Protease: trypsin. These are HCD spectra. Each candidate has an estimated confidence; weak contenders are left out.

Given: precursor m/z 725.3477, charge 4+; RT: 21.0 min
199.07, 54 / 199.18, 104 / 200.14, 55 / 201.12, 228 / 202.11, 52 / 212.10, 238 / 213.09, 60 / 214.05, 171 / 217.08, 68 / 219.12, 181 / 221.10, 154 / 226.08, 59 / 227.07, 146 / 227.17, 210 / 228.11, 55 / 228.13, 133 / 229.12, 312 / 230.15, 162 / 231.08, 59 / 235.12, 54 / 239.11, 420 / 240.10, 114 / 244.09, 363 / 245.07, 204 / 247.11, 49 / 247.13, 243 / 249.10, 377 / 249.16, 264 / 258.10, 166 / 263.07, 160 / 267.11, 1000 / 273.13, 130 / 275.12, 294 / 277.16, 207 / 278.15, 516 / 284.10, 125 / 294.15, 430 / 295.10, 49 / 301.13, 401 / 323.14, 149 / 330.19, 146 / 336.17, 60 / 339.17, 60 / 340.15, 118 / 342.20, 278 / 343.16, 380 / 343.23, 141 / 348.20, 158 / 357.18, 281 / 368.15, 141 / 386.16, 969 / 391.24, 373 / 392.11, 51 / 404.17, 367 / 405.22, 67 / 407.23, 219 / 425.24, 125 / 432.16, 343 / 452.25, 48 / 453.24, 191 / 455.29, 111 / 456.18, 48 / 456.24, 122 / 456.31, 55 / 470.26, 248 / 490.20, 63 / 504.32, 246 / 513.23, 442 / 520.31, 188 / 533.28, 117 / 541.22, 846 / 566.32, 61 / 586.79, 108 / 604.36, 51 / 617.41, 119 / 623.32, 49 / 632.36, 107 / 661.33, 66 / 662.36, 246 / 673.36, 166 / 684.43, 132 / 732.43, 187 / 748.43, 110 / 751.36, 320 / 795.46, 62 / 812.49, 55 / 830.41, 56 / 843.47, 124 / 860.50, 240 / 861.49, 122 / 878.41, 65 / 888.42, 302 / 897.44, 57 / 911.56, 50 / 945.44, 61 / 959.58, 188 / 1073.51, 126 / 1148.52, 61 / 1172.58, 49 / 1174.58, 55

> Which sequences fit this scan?
HEHHPLHGQVM[+15.9949]DEQTM[+15.9949]VQDILLMK (prob. 99%)

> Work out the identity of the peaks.
| m/z | ion |
|---|---|
| 239.11 | a2 |
| 249.10 | b2-H2O |
| 267.11 | b2 |
| 278.15 | y2 |
| 342.20 | internal-DIL |
| 343.16 | internal-VQD |
| 348.20 | internal-HPL |
| 357.18 | internal-QDI |
| 386.16 | b3-H2O |
| 391.24 | y3 |
| 392.11 | internal-M[+15.9949]DE |
| 404.17 | b3 |
| 405.22 | internal-PLHG |
| 455.29 | internal-DILL |
| 456.24 | internal-VQDI |
| 470.26 | internal-QDIL |
| 490.20 | internal-QVM[+15.9949]D |
| 504.32 | y4 |
| 513.23 | a4 |
| 533.28 | internal-PLHGQ |
| 541.22 | b4 |
| 586.79 | b10²⁺ |
| 617.41 | y5 |
| 632.36 | internal-PLHGQV |
| 732.43 | y6 |
| 751.36 | b6 |
| 843.47 | y7-NH3 |
| 860.50 | y7 |
| 888.42 | b7 |
| 945.44 | b8 |
| 1073.51 | b9 |
| 1172.58 | b10 |